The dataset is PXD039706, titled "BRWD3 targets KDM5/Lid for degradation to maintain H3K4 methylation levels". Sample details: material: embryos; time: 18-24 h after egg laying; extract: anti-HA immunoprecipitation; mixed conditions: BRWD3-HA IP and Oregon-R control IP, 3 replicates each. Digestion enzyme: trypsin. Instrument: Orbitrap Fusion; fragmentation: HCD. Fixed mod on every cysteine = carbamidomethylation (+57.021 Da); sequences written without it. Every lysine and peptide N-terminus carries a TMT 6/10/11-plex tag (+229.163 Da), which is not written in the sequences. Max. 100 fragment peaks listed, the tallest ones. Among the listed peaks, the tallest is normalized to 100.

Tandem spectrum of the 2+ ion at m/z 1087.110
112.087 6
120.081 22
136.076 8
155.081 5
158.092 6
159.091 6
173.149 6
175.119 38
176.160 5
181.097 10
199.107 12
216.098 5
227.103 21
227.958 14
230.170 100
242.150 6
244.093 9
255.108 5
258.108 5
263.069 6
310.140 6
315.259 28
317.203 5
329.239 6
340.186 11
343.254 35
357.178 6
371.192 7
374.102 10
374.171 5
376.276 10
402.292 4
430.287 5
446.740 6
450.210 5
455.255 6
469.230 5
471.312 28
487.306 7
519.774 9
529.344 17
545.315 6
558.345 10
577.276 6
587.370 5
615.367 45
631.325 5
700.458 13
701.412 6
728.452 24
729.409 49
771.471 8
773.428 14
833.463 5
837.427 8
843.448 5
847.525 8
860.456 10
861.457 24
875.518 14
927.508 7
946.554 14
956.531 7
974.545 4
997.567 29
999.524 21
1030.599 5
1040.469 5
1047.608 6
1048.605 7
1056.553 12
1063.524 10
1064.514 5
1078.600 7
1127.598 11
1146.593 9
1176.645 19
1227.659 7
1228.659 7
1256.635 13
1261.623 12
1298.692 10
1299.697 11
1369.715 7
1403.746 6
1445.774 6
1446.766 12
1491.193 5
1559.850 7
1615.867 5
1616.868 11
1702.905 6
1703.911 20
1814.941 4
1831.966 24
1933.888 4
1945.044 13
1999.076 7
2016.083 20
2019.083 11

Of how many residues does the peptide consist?
It contains 17 residues.

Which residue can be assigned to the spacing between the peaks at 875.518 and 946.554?
Delta = 71.036; match: alanine (A) (residue mass 71.037).

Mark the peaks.
175.12 = y1 +R, 529.34 = y4 +QLI, 771.47 = y6 +LE, 997.57 = y8 +PE, 1227.66 = y10 +TE, 1298.69 = y11 +A, 1445.77 = y12 +F, 1615.87 = y14 +GL, 1702.91 = y15 +S, 343.25 = b1 +I, 471.31 = b2 +Q, 558.35 = b3 +S, 615.37 = b4 +G, 728.45 = b5 +L, 875.52 = b6 +F, 946.55 = b7 +A, 1047.61 = b8 +T, 1176.65 = b9 +E, 158.09 = y1-NH3, 843.45 = y15-NH3++, 315.26 = a1, 587.37 = a4, 700.46 = a5, 847.53 = a6, 1078.60 = p-NH3++, 340.19 = int. PEL, 371.19 = int. LEQ, 469.23 = int. EPEL, 112.09 = imm R-NH3, 120.08 = imm F, 230.17 = whole tag, 1048.61 = b8 13C, 1228.66 = y10 13C, 1299.70 = y11 13C

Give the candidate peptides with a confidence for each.
IQSGLFATEPELEQLIR [firm, 99%]

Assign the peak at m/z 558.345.
The ion observed at m/z 558.345 is b3. It represents the first 3 residues (IQS), charge 1+.